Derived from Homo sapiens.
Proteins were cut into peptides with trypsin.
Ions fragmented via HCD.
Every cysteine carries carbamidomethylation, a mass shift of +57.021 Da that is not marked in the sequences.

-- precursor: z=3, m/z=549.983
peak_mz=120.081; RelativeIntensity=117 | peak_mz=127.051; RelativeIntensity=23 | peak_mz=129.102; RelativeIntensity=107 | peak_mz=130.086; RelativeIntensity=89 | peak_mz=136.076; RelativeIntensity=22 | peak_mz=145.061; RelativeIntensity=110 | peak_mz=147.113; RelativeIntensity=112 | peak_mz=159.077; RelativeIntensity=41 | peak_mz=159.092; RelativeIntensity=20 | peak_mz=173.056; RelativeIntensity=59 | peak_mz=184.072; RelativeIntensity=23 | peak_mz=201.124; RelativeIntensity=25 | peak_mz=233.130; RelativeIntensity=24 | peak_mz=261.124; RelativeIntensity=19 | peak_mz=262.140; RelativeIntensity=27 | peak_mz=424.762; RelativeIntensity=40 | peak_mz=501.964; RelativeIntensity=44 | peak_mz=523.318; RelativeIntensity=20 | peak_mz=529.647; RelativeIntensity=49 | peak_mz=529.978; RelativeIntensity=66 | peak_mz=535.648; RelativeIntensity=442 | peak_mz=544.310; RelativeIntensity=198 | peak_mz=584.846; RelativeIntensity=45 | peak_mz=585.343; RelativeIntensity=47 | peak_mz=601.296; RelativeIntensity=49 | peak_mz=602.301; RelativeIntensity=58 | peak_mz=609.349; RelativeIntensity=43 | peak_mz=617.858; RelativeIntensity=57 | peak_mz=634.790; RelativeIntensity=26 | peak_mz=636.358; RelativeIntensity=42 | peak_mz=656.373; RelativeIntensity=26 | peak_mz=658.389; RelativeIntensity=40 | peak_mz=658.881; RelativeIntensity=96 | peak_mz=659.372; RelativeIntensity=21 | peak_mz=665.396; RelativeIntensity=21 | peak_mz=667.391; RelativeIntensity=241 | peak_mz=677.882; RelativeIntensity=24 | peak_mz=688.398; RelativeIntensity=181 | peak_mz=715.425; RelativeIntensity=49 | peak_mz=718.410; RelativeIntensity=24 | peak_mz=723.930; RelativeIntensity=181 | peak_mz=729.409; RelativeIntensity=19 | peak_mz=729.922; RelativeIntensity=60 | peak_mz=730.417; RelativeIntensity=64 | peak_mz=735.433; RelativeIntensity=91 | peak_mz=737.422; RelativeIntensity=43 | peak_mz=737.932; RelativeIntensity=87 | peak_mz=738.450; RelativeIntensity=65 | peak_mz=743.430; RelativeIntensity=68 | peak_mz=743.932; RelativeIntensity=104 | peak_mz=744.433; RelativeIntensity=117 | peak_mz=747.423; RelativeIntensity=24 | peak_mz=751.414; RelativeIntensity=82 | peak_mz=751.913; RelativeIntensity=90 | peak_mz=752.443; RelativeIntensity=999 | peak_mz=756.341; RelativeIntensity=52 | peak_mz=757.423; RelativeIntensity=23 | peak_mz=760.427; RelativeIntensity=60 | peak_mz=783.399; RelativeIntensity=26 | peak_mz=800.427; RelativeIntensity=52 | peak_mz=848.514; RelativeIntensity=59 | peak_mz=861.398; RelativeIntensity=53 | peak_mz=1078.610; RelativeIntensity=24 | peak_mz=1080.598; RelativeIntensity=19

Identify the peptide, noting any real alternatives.
[Carbamyl]-TGLVRTEIVRWFK (almost certain, 99%)

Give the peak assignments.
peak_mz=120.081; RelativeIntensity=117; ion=immonium F | peak_mz=127.051; RelativeIntensity=23; ion=? | peak_mz=129.102; RelativeIntensity=107; ion=y1-H2O | peak_mz=130.086; RelativeIntensity=89; ion=y1-NH3 | peak_mz=136.076; RelativeIntensity=22; ion=? | peak_mz=145.061; RelativeIntensity=110; ion=b1 | peak_mz=147.113; RelativeIntensity=112; ion=y1 | peak_mz=159.077; RelativeIntensity=41; ion=? | peak_mz=159.092; RelativeIntensity=20; ion=immonium W | peak_mz=173.056; RelativeIntensity=59; ion=? | peak_mz=184.072; RelativeIntensity=23; ion=b2-H2O | peak_mz=201.124; RelativeIntensity=25; ion=? | peak_mz=233.130; RelativeIntensity=24; ion=? | peak_mz=261.124; RelativeIntensity=19; ion=? | peak_mz=262.140; RelativeIntensity=27; ion=? | peak_mz=424.762; RelativeIntensity=40; ion=y6++ | peak_mz=501.964; RelativeIntensity=44; ion=y12+++ | peak_mz=523.318; RelativeIntensity=20; ion=? | peak_mz=529.647; RelativeIntensity=49; ion=? | peak_mz=529.978; RelativeIntensity=66; ion=? | peak_mz=535.648; RelativeIntensity=442; ion=? | peak_mz=544.310; RelativeIntensity=198; ion=p-NH3+++ | peak_mz=584.846; RelativeIntensity=45; ion=b10++ | peak_mz=585.343; RelativeIntensity=47; ion=b10++ 13C | peak_mz=601.296; RelativeIntensity=49; ion=? | peak_mz=602.301; RelativeIntensity=58; ion=? | peak_mz=609.349; RelativeIntensity=43; ion=y9-NH3++ | peak_mz=617.858; RelativeIntensity=57; ion=y9++ | peak_mz=634.790; RelativeIntensity=26; ion=? | peak_mz=636.358; RelativeIntensity=42; ion=y4 | peak_mz=656.373; RelativeIntensity=26; ion=? | peak_mz=658.389; RelativeIntensity=40; ion=y10-H2O++ | peak_mz=658.881; RelativeIntensity=96; ion=y10-NH3++ | peak_mz=659.372; RelativeIntensity=21; ion=? | peak_mz=665.396; RelativeIntensity=21; ion=? | peak_mz=667.391; RelativeIntensity=241; ion=y10++ | peak_mz=677.882; RelativeIntensity=24; ion=b11++ | peak_mz=688.398; RelativeIntensity=181; ion=? | peak_mz=715.425; RelativeIntensity=49; ion=y11-NH3++ | peak_mz=718.410; RelativeIntensity=24; ion=y5-NH3 | peak_mz=723.930; RelativeIntensity=181; ion=y11++ | peak_mz=729.409; RelativeIntensity=19; ion=? | peak_mz=729.922; RelativeIntensity=60; ion=? | peak_mz=730.417; RelativeIntensity=64; ion=? | peak_mz=735.433; RelativeIntensity=91; ion=y5 | peak_mz=737.422; RelativeIntensity=43; ion=? | peak_mz=737.932; RelativeIntensity=87; ion=? | peak_mz=738.450; RelativeIntensity=65; ion=? | peak_mz=743.430; RelativeIntensity=68; ion=y12-H2O++ | peak_mz=743.932; RelativeIntensity=104; ion=y12-NH3++ | peak_mz=744.433; RelativeIntensity=117; ion=y12-NH3++ 13C | peak_mz=747.423; RelativeIntensity=24; ion=? | peak_mz=751.414; RelativeIntensity=82; ion=b12++ | peak_mz=751.913; RelativeIntensity=90; ion=b12++ 13C | peak_mz=752.443; RelativeIntensity=999; ion=y12++ | peak_mz=756.341; RelativeIntensity=52; ion=? | peak_mz=757.423; RelativeIntensity=23; ion=? | peak_mz=760.427; RelativeIntensity=60; ion=? | peak_mz=783.399; RelativeIntensity=26; ion=b7-NH3 | peak_mz=800.427; RelativeIntensity=52; ion=b7 | peak_mz=848.514; RelativeIntensity=59; ion=y6 | peak_mz=861.398; RelativeIntensity=53; ion=? | peak_mz=1078.610; RelativeIntensity=24; ion=y8 | peak_mz=1080.598; RelativeIntensity=19; ion=?